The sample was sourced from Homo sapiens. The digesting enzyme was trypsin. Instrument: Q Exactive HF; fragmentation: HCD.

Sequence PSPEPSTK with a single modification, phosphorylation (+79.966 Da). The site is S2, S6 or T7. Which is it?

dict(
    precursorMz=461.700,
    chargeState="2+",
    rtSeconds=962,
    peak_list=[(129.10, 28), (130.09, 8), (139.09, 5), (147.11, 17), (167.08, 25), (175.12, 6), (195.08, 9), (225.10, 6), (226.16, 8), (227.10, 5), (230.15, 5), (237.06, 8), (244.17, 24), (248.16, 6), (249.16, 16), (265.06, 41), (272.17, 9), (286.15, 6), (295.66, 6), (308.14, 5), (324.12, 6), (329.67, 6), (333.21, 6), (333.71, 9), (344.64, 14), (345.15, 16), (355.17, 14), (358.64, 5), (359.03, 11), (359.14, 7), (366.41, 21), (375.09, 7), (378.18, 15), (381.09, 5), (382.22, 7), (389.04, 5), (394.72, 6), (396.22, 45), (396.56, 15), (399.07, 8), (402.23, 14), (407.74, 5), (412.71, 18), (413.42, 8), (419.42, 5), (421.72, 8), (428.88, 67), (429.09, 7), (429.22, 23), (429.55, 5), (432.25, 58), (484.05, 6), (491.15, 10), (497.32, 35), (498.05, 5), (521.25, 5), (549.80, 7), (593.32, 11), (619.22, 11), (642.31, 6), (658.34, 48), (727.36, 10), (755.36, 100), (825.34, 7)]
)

Modified at S2: PS(+79.97)PEPSTK. Checked against b2 at 265.06, y4 at 432.25 and y6 at 658.34: S2 fits, no fit for S6. The observation of b2 at 265.06, y4 at 432.25 and y6 at 658.34 is consistent with S2 and inconsistent with T7.

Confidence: high, 99%
Marked peaks:
ion	m/z
y1-H2O	129.10
y1-NH3	130.09
y1	147.11
b2-H3PO4	167.08
y2-H2O	230.15
a2	237.06
y2	248.16
b2	265.06
y6++	329.67
p-H3PO4++	412.71
y4	432.25
b4	491.15
y6	658.34
y7-H3PO4	727.36
y7	825.34